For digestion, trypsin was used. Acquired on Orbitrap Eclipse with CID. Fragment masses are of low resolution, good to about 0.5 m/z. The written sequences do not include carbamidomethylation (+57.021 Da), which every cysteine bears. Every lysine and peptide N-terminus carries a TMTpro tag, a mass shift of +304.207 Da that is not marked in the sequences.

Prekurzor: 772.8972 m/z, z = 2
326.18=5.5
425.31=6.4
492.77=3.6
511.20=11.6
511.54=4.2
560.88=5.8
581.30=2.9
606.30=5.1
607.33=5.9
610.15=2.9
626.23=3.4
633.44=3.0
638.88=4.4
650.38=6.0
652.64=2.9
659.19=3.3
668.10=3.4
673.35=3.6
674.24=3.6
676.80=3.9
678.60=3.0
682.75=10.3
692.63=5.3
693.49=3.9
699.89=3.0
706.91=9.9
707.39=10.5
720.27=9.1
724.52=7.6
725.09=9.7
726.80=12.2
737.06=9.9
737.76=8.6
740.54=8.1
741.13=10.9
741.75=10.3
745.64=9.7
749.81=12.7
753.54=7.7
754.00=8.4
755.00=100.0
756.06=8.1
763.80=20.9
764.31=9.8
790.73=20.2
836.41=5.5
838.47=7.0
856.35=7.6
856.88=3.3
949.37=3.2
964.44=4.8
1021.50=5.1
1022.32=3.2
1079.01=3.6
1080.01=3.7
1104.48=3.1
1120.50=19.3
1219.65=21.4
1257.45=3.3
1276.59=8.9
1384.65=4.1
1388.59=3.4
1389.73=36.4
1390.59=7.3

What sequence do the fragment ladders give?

Converting the precursor at m/z 772.8972 (2+) to neutral mass gives 1543.780 Da.

y ladder as read from the C-terminus, with water plus a proton (19.018) as the base:
y? 326.18: +307.16 = tentatively C(+57.02) + F, or C(+57.02) + M(+15.99), order unknown
y? 425.31: +99.13 = V
y? 581.30: +155.99 = tentatively R, or G + V, order unknown
y? 838.47: +257.17 = tentatively A + W, or C(+57.02) + P, or E + Q, or R + T, order unknown
Last y ion to MH+: 706.32 = a gap that this step does not resolve

Starting from a proton (1.007), the b series reads from the N-terminus:
b? 707.39: +706.38 = a gap that this step does not resolve
b? 836.41: +129.02 = E
b? 964.44: +128.03 = Q
b? 1021.50: +57.06 = G
b? 1120.50: +99.00 = V
b? 1219.65: +99.15 = V
b? 1276.59: +56.94 = G
b? 1389.73: +113.14 = L/I
(MH+ - H2O) less the final b ion: 137.05 = H

Sequence with mass gaps: [706.38]EQGVVGLH. Mass does not tell L from I, so L stands for either.

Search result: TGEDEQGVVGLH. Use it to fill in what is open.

- (tmtpro)-TGED: calculated 706.346, observed 706.38
Total: 1543.780 Da calculated, 1543.780 Da from the precursor.

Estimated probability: 99%
Matched peaks: 1389.73: b(11); 1219.65: b(9); 763.80: precursor-H2O²⁺; 1120.50: b(8); 707.39: b(4); 1276.59: b(10); 1390.59: b(11) 13C; 838.47: y(8); 425.31: y(4); 326.18: y(3); 836.41: b(5); 1021.50: b(7); 964.44: b(6); 1022.32: b(7) 13C; 581.30: y(6)